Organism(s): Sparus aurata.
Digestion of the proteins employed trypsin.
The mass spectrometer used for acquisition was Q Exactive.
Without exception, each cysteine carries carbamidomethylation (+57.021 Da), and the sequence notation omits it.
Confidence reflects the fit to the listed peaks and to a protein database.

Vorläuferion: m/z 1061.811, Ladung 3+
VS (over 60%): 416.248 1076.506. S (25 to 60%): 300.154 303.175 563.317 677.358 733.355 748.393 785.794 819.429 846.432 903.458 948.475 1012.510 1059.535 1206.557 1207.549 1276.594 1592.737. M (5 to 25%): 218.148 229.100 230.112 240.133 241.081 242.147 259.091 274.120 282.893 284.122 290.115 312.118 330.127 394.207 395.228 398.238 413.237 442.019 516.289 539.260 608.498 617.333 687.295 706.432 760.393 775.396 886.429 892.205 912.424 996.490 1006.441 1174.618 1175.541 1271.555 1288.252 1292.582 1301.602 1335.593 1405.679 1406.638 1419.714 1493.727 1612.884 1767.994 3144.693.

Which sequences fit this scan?
EAVLAQYANVTDDEEEAEEEEAANFPTAK (firm)

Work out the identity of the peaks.
218.148 = y2; 300.154 = b3; 312.118 = int. EEA-H2O; 330.127 = int. EEA; 395.228 = b4-H2O; 398.238 = y4-H2O; 413.237 = b4; 416.248 = y4; 539.260 = y10++; 563.317 = y5; 677.358 = y6; 748.393 = y7; 775.396 = b7; 819.429 = y8; 846.432 = b8; 948.475 = y9; 1059.535 = b10; 1206.557 = y11; 1335.593 = y12; 1406.638 = y13

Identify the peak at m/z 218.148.
For m/z 218.148, the assignment is y2: the last 2 residues (AK), charge 1+.

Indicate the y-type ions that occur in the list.
y2, y4, y5, y6, y7, y8, y9, y10, y11, y12 and y13.

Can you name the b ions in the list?
b3, b4, b7, b8 and b10.